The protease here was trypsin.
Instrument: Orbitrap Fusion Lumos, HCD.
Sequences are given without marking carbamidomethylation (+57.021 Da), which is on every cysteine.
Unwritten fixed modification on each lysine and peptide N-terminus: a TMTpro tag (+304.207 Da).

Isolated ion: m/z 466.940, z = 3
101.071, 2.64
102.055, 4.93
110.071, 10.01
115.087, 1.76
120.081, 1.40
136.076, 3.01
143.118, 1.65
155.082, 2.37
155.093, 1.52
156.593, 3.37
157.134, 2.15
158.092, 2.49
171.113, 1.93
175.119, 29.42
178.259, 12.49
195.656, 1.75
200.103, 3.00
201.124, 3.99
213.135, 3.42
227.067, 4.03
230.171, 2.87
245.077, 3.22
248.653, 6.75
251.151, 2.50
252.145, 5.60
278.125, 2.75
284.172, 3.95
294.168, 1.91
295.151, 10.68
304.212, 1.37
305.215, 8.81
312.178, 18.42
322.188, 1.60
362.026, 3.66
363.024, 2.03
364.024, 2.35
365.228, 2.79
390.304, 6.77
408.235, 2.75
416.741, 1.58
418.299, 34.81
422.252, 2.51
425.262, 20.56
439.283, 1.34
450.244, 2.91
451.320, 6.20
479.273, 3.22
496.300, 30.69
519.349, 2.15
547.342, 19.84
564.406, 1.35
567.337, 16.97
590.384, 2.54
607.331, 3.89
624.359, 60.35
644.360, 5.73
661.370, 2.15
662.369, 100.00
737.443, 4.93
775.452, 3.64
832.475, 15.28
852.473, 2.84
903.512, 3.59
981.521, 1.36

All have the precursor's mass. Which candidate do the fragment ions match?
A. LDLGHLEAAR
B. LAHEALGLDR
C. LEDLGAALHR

It's C: LEDLGAALHR.

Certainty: 0.99
Fragment ions: y1 = 175.12 | y2 = 312.18 | y2++ = 156.59 | y3 = 425.26 | y3++ = 213.14 | y4 = 496.30 | y4++ = 248.65 | y5 = 567.34 | y5++ = 284.17 | y6 = 624.36 | y7 = 737.44 | y8 = 852.47 | y9 = 981.52 | b1 = 418.30 | b2 = 547.34 | b3 = 662.37 | b4 = 775.45 | b5 = 832.48 | b6 = 903.51 | y1-NH3 = 158.09 | y2-H2O = 294.17 | y2-NH3 = 295.15 | y3-NH3 = 408.24 | y4-NH3 = 479.27 | y6-NH3 = 607.33 | b3-H2O = 644.36 | a1 = 390.30 | a2 = 519.35 | internal-LG-CO = 143.12 | internal-LG = 171.11 | internal-GAA = 200.10 | internal-ED-H2O = 227.07 | internal-ED = 245.08 | internal-LH = 251.15 | internal-ALH = 322.19 | immonium E = 102.06 | immonium H = 110.07 | whole tag = 305.22